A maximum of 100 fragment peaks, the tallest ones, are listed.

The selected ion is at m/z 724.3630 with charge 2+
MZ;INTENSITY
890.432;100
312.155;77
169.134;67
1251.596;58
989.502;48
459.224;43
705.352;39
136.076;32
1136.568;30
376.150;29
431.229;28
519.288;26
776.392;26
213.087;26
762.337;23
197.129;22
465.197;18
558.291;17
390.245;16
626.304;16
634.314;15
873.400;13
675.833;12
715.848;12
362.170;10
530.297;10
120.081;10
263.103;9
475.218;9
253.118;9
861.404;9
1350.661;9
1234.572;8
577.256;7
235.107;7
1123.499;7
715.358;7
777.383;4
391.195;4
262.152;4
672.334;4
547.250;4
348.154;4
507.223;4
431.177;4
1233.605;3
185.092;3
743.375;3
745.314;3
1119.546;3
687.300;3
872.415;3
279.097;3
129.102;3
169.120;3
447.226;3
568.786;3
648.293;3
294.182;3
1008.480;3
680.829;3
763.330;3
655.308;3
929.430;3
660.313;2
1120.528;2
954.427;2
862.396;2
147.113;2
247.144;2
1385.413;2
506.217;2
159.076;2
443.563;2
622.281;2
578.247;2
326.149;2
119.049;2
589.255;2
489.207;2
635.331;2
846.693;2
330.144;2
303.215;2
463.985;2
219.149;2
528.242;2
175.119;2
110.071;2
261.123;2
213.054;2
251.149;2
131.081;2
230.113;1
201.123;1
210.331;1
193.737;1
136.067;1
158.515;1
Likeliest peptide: PVDFVNAADESRK
Confidence in the match: firm, 99%
Modifications: none | Monoisotopic mass: 1446.7103 Da | Mass error: +0.8 ppm | Cleavages seen: 12 of 12 | Protein: Serpin B13 (SERPINB13, Q9UIV8) | Location: 134-146 | Protein's organism: Homo sapiens | Precursor neutral mass: 1446.711 Da | Residues whose order the peaks leave open: none
Fragment annotation: 120.081 = imm F; 129.102 = y1-H2O; 147.113 = y1; 169.134 = a2; 197.129 = b2; 219.149 = internal FV-CO; 235.107 = internal DF-CO; 247.144 = internal FV; 263.103 = internal DF; 303.215 = y2; 312.155 = b3; 362.170 = internal VDF; 390.245 = y3; 431.229 = a4; 459.224 = b4; 519.288 = y4; 530.297 = a5; 558.291 = b5; 568.786 = y10++; 626.304 = y11++; 634.314 = y5; 655.308 = b6-NH3; 672.334 = b6; 675.833 = y12++; 705.352 = y6; 715.358 = prec-H2O++; 715.848 = prec-NH3++; 743.375 = b7; 776.392 = y7; 872.415 = y8-H2O; 873.400 = y8-NH3; 890.432 = y8; 929.430 = b9; 989.502 = y9; 1119.546 = y10-NH3; 1136.568 = y10; 1234.572 = y11-NH3; 1251.596 = y11; 1350.661 = y12

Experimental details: Sampled organism(s): Homo sapiens. The fragments were produced by HCD.